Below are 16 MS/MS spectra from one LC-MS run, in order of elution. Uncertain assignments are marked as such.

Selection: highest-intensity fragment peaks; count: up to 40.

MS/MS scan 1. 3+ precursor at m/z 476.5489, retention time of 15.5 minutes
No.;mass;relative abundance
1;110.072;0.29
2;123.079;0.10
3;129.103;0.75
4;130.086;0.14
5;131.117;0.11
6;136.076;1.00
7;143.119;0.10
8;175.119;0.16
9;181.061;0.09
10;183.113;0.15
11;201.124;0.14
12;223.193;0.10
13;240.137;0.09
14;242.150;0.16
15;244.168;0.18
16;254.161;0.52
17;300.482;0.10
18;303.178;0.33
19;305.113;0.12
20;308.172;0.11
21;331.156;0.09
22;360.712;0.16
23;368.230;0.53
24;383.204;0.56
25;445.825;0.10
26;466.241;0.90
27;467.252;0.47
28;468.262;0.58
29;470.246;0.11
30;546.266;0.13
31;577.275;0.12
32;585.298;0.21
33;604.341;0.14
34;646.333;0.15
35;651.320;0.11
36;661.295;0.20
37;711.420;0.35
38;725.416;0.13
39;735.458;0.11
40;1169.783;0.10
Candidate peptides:
1. RPEYDDGQYRQ at M+1 | 0.99
Bonds covered: 7 of 10 | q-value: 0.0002 | Source protein: Endocuticle structural glycoprotein SgAbd-2 (PSYICH_LOCUS5810, A0A9P0CNA7) | Organism: Psylliodes chrysocephalus | Residues whose order the peaks leave open: R1-P2, G7-Q8, R10-Q11
Peak identities: 303.178 [y2] | 466.241 [y3] | 651.320 [y5] | 254.161 [b2] | 383.204 [b3] | 546.266 [b4] | 661.295 [b5] | 577.275 [y4-NH3] | 136.076 [Imm-Y]

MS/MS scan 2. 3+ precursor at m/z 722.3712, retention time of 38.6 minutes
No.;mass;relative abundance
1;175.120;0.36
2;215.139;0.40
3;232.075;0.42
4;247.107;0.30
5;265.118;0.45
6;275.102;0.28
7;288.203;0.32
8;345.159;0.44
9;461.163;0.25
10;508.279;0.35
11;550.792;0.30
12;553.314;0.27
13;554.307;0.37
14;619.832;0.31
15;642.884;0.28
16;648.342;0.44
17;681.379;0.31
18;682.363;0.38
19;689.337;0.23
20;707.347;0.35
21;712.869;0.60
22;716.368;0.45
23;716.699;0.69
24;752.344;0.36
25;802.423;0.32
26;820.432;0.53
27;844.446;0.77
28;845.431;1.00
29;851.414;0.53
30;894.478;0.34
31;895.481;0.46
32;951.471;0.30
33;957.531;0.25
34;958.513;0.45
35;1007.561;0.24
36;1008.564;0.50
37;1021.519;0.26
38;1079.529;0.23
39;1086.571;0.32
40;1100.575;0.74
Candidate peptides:
1. ELAHQQIMQQIYQHQ[+0.9840]LR | 0.85
2. ELAHQQIMQQIYQ[+0.9840]HQLR | 0.10
The peaks do not settle the modification site.
Precursor error: +3.2 ppm | Bonds covered: 10 of 16 | Source protein: Uncharacterized protein (PSYICH_LOCUS1702, A0A9P0CBI3) | Organism: Psylliodes chrysocephalus | Residues whose order the peaks leave open: E1-Q6, H14-Q15
Peak identities for the leading candidate: 175.120 [y1] | 288.203 [y2] | 554.307 [y4] | 682.363 [y5] | 845.431 [y6] | 958.513 [y7] | 1086.571 [y8] | 707.347 [b6] | 820.432 [b7] | 951.471 [b8] | 1079.529 [b9] | 689.337 [b6-H2O] | 802.423 [b7-H2O] | 215.139 [a2] | 716.368 [parent-H2O^3] | 716.699 [parent-NH3^3]

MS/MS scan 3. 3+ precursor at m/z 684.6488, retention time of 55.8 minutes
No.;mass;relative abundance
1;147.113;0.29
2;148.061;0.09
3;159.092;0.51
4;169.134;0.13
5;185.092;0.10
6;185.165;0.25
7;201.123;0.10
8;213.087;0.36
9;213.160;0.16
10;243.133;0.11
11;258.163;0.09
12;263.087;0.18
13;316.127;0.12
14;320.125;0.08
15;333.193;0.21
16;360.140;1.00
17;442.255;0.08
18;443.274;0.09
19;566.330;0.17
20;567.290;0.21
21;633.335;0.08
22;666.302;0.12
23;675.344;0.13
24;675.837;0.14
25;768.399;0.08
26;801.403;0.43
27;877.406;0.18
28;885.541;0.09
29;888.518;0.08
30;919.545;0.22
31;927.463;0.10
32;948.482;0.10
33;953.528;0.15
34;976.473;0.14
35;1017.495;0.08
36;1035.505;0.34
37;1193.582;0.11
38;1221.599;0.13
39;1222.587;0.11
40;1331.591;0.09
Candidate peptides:
1. APHDVIDEVNDGSIEVPDE at M+2 | 0.90
Bonds covered: 6 of 18 | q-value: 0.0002 | Source protein: Large ribosomal subunit protein uL11 (PSYICH_LOCUS11507, A0A9P0D3H5) | Organism: Psylliodes chrysocephalus | Residues whose order the peaks leave open: A1-I6, D7-E8, N10-V16
Peak identities: 148.061 [y1] | 263.087 [y2] | 360.140 [y3] | 633.335 [b6] | 877.406 [b8] | 976.473 [b9] | 1331.591 [b13-H2O] | 666.302 [b13-H2O^2] | 948.482 [a9]

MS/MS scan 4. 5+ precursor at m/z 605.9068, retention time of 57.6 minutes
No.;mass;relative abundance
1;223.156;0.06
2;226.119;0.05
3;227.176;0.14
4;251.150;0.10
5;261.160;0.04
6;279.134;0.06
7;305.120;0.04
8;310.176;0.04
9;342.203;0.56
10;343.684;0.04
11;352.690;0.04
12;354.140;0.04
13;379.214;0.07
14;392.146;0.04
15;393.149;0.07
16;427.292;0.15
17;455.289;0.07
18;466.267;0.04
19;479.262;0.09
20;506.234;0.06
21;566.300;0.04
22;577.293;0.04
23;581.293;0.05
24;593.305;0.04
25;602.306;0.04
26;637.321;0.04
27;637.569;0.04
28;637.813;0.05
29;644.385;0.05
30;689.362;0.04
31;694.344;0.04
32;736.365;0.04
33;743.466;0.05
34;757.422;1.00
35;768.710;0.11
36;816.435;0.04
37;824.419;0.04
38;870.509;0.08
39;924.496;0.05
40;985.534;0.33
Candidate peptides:
1. HLIDNKPEWYKELEEIYDKDGVYK at M+1 | 0.90
Bonds covered: 9 of 23 | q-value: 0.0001 | Source protein: Uncharacterized protein (PSYICH_LOCUS5071, A0A9P0CP93) | Organism: Psylliodes chrysocephalus | Residues whose order the peaks leave open: H1-L2, I3-D4, P7-E12, L13-Y17, D18-K19, G21-V22, Y23-K24
Peak identities: 310.176 [y2] | 466.267 [y4] | 581.293 [y5] | 824.419 [y7] | 736.365 [y12^2] | 768.710 [y18^3] | 251.150 [b2] | 479.262 [b4] | 593.305 [b5] | 352.690 [b6-NH3^2] | 223.156 [a2] | 602.306 [parent-NH3^5]

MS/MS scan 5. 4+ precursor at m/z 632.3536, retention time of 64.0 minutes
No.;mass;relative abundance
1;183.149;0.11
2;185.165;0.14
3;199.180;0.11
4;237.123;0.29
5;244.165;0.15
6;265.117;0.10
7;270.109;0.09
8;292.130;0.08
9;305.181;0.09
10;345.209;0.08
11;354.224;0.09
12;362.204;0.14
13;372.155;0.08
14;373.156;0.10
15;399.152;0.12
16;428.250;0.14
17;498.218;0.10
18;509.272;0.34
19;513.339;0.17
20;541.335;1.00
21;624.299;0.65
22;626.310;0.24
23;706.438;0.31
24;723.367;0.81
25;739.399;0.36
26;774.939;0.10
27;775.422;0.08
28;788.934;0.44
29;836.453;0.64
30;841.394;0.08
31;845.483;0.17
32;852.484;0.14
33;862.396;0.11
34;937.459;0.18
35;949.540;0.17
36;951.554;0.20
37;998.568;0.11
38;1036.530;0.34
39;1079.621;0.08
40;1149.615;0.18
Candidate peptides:
1. KGELIPVDVKPGDEVILVDFGGTK at M+1 | 0.99
Bonds covered: 12 of 23 | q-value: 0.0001 | Source protein: 10 kDa heat shock protein, mitochondrial (PSYICH_LOCUS2391, A0A9P0CMZ6) | Organism: Psylliodes chrysocephalus | Residues whose order the peaks leave open: K1-L4, P6-D8, K10-E14, G22-K24
Peak identities: 305.181 [y3] | 362.204 [y4] | 509.272 [y5] | 624.299 [y6] | 723.367 [y7] | 836.453 [y8] | 949.540 [y9] | 428.250 [b4] | 541.335 [b5] | 852.484 [b8] | 951.554 [b9] | 739.399 [b14^2] | 788.934 [b15^2] | 845.483 [b16^2] | 513.339 [a5] | 270.109 [int PGD] | 399.152 [int PGDE] | 498.218 [int PGDEV]

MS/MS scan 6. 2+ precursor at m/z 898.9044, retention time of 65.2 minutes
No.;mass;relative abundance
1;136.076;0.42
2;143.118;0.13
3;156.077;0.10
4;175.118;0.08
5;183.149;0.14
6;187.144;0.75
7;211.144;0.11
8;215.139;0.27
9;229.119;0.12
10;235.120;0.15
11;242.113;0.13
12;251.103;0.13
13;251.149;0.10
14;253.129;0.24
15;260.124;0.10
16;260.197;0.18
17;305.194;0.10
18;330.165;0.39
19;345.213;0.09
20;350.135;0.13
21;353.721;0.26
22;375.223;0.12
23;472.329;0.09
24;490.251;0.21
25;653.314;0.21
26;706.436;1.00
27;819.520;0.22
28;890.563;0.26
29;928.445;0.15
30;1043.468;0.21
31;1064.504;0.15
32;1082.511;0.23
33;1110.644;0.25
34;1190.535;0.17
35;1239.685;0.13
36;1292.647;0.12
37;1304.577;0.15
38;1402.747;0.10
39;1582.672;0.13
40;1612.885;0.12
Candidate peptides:
1. TLDYNFDFQYN[+0.9840]DIK | 0.99
Precursor error: +0.1 ppm | Bonds covered: 10 of 13 | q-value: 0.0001 | Source protein: Apolipophorin (PSYICH_LOCUS3168, A0A9P0CET2) | Organism: Psylliodes chrysocephalus | Residues whose order the peaks leave open: T1-L2, F8-Q9, I13-K14
Peak identities: 260.197 [y2] | 375.223 [y3] | 490.251 [y4] | 653.314 [y5] | 928.445 [y7] | 1043.468 [y8] | 1190.535 [y9] | 1304.577 [y10] | 1582.672 [y12] | 215.139 [b2] | 330.165 [b3] | 187.144 [a2] | 229.119 [int LD] | 136.076 [Imm-Y]

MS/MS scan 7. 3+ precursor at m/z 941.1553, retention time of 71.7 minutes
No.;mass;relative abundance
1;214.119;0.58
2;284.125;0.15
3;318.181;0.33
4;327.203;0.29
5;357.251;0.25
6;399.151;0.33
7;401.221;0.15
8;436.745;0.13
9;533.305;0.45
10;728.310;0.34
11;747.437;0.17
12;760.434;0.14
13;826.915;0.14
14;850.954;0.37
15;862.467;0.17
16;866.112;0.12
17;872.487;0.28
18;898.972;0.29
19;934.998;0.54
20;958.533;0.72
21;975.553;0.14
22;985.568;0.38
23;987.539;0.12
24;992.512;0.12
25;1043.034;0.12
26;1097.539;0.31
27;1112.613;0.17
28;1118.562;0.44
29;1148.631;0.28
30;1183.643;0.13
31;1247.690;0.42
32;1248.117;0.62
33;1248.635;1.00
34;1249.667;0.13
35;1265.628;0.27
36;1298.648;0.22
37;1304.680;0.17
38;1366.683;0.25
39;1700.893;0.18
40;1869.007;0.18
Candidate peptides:
1. NVLPVQGYH[+57.0215]GIQGLWDTQNWTPLK | 0.30
Peak identities: 357.251 [y3] | 987.539 [y8] | 1248.117 [y21^2] | 1304.680 [y22^2] | 214.119 [b2] | 327.203 [b3]

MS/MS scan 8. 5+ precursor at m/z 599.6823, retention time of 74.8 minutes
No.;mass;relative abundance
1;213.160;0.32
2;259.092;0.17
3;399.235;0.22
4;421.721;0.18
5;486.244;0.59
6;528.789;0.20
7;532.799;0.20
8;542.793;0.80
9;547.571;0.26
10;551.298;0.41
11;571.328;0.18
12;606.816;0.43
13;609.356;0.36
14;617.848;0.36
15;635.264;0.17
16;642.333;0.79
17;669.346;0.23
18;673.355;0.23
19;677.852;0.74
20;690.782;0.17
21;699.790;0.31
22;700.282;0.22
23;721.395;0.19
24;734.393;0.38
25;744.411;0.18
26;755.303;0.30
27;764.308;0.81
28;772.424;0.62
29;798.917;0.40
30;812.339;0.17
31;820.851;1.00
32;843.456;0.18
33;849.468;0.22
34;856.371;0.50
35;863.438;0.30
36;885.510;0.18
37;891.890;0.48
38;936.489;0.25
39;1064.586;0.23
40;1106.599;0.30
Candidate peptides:
1. RLEAEKDELQAALEEAEAALEQEENK with a calcium ion in place of two protons (+37.947 Da); the site is not settled | 0.40
Peak identities: 635.264 [y11^2] | 699.790 [y12^2] | 764.308 [y13^2] | 820.851 [y14^2] | 856.371 [y15^2] | 891.890 [y16^2] | 399.235 [b3] | 421.721 [b7^2] | 486.244 [b8^2] | 606.816 [b10^2] | 642.333 [b11^2] | 677.852 [b12^2] | 734.393 [b13^2] | 798.917 [b14^2] | 863.438 [b15^2] | 690.782 [y12-H2O^2] | 755.303 [y13-H2O^2] | 812.339 [y14-NH3^2] | 669.346 [b12-NH3^2] | 259.092 [int EE]

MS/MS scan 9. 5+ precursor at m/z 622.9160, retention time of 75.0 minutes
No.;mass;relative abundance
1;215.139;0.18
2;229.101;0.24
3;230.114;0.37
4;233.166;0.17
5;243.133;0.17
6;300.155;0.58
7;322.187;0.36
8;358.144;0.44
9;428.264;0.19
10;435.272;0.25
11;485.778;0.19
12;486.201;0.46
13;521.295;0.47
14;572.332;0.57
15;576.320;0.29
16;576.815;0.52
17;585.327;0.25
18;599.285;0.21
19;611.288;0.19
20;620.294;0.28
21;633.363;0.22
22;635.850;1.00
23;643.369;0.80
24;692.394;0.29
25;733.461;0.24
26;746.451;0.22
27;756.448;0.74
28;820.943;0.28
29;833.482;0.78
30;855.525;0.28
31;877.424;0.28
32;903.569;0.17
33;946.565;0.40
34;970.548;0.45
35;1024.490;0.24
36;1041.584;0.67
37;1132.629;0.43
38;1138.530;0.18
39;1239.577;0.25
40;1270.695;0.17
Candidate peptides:
1. LFQHSTYFNTPMEQITQADVLAHLFR at M+3 | 0.99
Bonds covered: 16 of 25 | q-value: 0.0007 | Source protein: Uncharacterized protein (PSYICH_LOCUS1754, A0A9P0CJC7) | Organism: Psylliodes chrysocephalus | Residues whose order the peaks leave open: L1-Y7, P11-M12, E13-Q14, F25-R26
Peak identities: 322.187 [y2] | 435.272 [y3] | 572.332 [y4] | 643.369 [y5] | 756.448 [y6] | 855.525 [y7] | 428.264 [y7^2] | 970.548 [y8] | 485.778 [y8^2] | 1041.584 [y9] | 521.295 [y9^2] | 585.327 [y10^2] | 1270.695 [y11] | 635.850 [y11^2] | 692.394 [y12^2] | 820.943 [y14^2] | 877.424 [b7] | 1024.490 [b8] | 1138.530 [b9] | 1239.577 [b10] | 620.294 [b10^2] | 576.320 [y10-H2O^2] | 576.815 [y10-NH3^2] | 611.288 [b10-H2O^2] | 233.166 [a2] | 215.139 [int IT] | 229.101 [int PM] | 230.114 [int TQ] | 358.144 [int PME] | 486.201 [int PMEQ] | 599.285 [int PMEQI]

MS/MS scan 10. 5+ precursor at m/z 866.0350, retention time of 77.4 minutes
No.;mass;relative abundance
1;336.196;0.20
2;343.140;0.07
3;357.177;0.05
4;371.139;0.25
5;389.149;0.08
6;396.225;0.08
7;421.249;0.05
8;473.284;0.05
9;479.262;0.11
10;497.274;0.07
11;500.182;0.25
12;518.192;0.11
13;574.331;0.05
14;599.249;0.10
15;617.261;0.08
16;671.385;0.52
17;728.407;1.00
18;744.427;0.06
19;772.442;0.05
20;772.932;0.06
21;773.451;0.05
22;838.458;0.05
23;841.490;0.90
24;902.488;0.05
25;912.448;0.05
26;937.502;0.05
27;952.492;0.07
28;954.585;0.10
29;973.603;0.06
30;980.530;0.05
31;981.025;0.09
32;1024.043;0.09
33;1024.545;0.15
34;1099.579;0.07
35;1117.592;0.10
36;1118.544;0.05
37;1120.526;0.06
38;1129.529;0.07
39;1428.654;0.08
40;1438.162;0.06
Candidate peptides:
1. EMQEVESNLQEVVFDHLHSTAYQGTPLANTILGPTANIR at M+3 | 0.55
Peak identities: 473.284 [y4] | 574.331 [y5] | 671.385 [y6] | 336.196 [y6^2] | 728.407 [y7] | 841.490 [y8] | 421.249 [y8^2] | 389.149 [b3] | 518.192 [b4] | 617.261 [b5] | 371.139 [b3-H2O] | 500.182 [b4-H2O] | 599.249 [b5-H2O] | 1428.654 [b25-NH3^2] | 357.177 [int QEV] | 396.225 [int PLAN] | 497.274 [int PLANT]

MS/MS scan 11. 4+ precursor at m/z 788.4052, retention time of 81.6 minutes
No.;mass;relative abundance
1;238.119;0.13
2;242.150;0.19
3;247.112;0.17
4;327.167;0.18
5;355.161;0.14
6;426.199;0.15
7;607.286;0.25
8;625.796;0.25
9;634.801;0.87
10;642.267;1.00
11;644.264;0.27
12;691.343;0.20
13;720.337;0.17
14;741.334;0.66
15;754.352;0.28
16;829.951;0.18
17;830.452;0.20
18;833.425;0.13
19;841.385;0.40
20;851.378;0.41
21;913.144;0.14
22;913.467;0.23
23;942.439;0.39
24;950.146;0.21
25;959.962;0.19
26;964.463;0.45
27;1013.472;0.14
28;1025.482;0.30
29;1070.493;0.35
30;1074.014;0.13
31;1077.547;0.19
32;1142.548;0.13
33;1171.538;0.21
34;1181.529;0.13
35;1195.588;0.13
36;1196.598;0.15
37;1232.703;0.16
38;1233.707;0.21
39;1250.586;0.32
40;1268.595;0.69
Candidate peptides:
1. TAIQLLNLHDLPQEAYLGIGNLVGSYC[+57.0215]R and a sodium ion in place of a proton (+21.982 Da), position not fixed by the fragments | 0.40
Peak identities: 642.267 [y5] | 741.334 [y6] | 1025.482 [y9] | 1195.588 [y11] | 959.962 [y17^2] | 1074.014 [y19^2] | 1142.548 [y20^2] | 1232.703 [b11] | 913.467 [b16-NH3^2] | 1196.598 [y11 isotope] | 1233.707 [b11 isotope]

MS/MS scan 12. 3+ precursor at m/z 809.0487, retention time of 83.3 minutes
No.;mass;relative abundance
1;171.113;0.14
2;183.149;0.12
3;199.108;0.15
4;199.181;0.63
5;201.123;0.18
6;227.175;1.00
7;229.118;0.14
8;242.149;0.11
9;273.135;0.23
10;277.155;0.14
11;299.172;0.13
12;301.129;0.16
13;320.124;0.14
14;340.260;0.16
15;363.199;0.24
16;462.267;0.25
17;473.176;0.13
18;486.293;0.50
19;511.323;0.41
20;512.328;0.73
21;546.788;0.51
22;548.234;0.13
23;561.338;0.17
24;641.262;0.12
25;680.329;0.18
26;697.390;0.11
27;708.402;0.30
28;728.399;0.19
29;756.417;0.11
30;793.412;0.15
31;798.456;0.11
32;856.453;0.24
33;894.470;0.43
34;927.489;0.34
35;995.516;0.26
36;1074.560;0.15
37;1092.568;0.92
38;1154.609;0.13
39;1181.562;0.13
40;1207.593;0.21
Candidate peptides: unassigned

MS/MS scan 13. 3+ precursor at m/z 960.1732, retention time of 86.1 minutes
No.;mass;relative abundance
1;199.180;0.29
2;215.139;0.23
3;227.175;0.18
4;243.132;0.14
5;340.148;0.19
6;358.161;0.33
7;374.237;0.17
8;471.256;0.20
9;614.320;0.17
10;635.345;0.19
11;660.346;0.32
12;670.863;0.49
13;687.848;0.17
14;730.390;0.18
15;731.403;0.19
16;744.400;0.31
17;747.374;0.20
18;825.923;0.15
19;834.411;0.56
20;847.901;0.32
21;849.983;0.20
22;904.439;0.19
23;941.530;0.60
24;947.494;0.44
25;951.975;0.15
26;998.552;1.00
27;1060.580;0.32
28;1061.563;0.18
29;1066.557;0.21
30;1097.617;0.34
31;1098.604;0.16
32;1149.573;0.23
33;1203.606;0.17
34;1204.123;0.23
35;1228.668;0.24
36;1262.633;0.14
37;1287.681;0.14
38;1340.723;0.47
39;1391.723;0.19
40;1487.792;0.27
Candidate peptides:
1. ILAGELD[-18.0106]HLPEVAFYMVGPIEEVVQK | 0.30
2. ILAGE[-18.0106]LDHLPEVAFYMVGPIEEVVQK | 0.05
3. ILAGELDHLPE[-18.0106]VAFYMVGPIEEVVQK | 0.05
The peaks do not settle the modification site.
Peak identities for the leading candidate: 374.237 [y3] | 731.403 [y6] | 941.530 [y8] | 998.552 [y9] | 1097.617 [y10] | 1228.668 [y11] | 1391.723 [y12] | 1262.633 [y22^2] | 227.175 [b2] | 635.345 [b12^2] | 1340.723 [b13] | 670.863 [b13^2] | 1487.792 [b14] | 744.400 [b14^2] | 825.923 [b15^2] | 1203.606 [b22^2] | 687.848 [y12-NH3^2] | 199.180 [a2] | 215.139 [int EL-CO] | 243.132 [int EL] | 340.148 [int ELD[-18.0106]] | 358.161 [int EEV]

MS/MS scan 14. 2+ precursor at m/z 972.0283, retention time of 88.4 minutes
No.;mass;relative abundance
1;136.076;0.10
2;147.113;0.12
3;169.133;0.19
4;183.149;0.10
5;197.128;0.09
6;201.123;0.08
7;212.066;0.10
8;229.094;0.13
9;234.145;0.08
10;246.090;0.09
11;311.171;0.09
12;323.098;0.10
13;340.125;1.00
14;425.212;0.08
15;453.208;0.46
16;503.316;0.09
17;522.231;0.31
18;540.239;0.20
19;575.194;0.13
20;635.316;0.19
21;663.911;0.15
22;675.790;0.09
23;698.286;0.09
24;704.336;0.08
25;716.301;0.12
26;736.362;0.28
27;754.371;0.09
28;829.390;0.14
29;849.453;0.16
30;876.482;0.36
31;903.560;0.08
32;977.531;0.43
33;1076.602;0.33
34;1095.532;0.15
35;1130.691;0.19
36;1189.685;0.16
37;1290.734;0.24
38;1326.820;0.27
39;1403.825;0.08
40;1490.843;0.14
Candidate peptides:
1. NNQ[-17.0265]ISLTLVTPFEGLSVK | 0.65
2. N[-17.0265]NQISLTLVTPFEGLSVK | 0.05
3. NN[-17.0265]QISLTLVTPFEGLSVK | 0.05
The peaks do not settle the modification site.
Peak identities for the leading candidate: 147.113 [y1] | 503.316 [y5] | 876.482 [y8] | 977.531 [y9] | 1076.602 [y10] | 1189.685 [y11] | 1290.734 [y12] | 1403.825 [y13] | 1490.843 [y14] | 229.094 [b2] | 340.125 [b3] | 453.208 [b4] | 540.239 [b5] | 754.371 [b7] | 212.066 [b2-NH3] | 323.098 [b3-NH3] | 522.231 [b5-H2O] | 635.316 [b6-H2O] | 736.362 [b7-H2O] | 849.453 [b8-H2O] | 425.212 [a4] | 201.123 [int IS]

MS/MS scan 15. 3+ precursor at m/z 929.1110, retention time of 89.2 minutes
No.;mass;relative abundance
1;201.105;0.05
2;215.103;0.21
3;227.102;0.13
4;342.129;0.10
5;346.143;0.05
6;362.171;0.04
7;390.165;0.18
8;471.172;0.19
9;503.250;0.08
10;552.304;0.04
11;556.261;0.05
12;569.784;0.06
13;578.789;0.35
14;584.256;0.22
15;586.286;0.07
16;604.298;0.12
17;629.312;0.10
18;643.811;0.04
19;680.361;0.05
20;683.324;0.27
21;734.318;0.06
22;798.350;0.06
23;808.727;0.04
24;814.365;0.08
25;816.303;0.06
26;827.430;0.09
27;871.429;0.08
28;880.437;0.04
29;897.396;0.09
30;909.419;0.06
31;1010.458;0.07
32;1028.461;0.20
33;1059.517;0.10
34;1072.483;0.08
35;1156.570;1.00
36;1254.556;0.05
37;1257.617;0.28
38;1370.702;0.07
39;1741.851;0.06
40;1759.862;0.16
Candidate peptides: no reliable match

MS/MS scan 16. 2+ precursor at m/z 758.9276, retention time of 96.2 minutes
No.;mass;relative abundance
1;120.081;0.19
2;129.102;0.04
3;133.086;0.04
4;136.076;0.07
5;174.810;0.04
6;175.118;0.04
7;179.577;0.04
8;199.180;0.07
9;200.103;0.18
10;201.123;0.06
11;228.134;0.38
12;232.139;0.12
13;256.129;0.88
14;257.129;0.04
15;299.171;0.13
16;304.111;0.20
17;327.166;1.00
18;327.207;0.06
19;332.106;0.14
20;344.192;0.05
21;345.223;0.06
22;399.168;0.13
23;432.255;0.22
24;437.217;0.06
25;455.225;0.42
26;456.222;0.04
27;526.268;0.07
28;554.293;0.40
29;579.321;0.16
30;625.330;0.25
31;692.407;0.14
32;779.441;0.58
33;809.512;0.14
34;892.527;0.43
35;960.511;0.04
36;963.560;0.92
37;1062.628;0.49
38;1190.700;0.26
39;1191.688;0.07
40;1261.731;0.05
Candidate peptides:
1. [+27.9949]-NIAQVAISLFSLGR | 0.90
Precursor error: -0.2 ppm | Bonds covered: 12 of 13 | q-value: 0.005 | Source protein: Calponin-homology (CH) domain-containing protein (PSYICH_LOCUS6428, A0A9P0CT23) | Organism: Psylliodes chrysocephalus | Residues whose order the peaks leave open: N1-I2
Peak identities: 175.118 [y1] | 232.139 [y2] | 345.223 [y3] | 432.255 [y4] | 579.321 [y5] | 692.407 [y6] | 779.441 [y7] | 892.527 [y8] | 963.560 [y9] | 1062.628 [y10] | 1190.700 [y11] | 1261.731 [y12] | 256.129 [b2] | 327.166 [b3] | 455.225 [b4] | 554.293 [b5] | 625.330 [b6] | 437.217 [b4-H2O] | 228.134 [a2] | 299.171 [a3] | 200.103 [int AQ] | 201.123 [int IS] | 120.081 [Imm-F]

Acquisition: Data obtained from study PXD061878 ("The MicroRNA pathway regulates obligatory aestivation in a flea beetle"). Organism of origin: Psylliodes chrysocephalus. Sample details: material: whole body, adult females (pool of 4). Proteolysis: trypsin. Instrument: Q Exactive (fragmentation by HCD).